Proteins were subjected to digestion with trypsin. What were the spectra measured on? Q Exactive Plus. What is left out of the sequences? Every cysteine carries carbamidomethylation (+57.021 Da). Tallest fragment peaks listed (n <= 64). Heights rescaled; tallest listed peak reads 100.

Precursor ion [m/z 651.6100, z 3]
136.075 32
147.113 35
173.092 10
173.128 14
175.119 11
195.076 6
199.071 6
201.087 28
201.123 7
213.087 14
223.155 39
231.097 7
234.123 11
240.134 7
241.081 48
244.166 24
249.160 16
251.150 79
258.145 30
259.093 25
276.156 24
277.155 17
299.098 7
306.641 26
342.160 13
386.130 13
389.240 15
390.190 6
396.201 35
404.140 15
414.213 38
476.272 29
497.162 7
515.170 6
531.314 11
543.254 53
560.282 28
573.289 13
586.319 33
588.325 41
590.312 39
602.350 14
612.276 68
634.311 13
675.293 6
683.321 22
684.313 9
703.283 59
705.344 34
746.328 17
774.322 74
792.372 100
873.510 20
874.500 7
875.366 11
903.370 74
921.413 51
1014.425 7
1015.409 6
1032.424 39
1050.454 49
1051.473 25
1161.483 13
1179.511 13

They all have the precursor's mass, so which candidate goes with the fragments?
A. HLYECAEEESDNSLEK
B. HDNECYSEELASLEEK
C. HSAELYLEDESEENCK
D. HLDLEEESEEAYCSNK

The answer is A. b and y ions that find a matching peak: 17 for A, 2 for B, 1 for C and 3 for D.

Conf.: 0.99
Marked peaks: 147.113 (y(1)), 276.156 (y(2)), 389.240 (y(3)), 476.272 (y(4)), 590.312 (y(5)), 705.344 (y(6)), 792.372 (y(7)), 921.413 (y(8)), 1050.454 (y(9)), 1179.511 (y(10)), 251.150 (b(2)), 414.213 (b(3)), 543.254 (b(4)), 703.283 (b(5)), 774.322 (b(6)), 903.370 (b(7)), 1032.424 (b(8)), 258.145 (y(2)-H2O), 573.289 (y(5)-NH3), 1161.483 (y(10)-H2O), 396.201 (b(3)-H2O), 223.155 (a(2)), 675.293 (a(5)), 746.328 (a(6)), 875.366 (a(7)), 173.092 (internal AE-CO), 173.128 (internal SL-CO), 201.087 (internal AE), 201.123 (internal SL), 231.097 (internal EE-CO), 241.081 (internal EE-H2O), 249.160 (internal LY-CO), 259.093 (internal EE), 277.155 (internal LY), 404.140 (internal SDNS), 136.075 (immonium Y)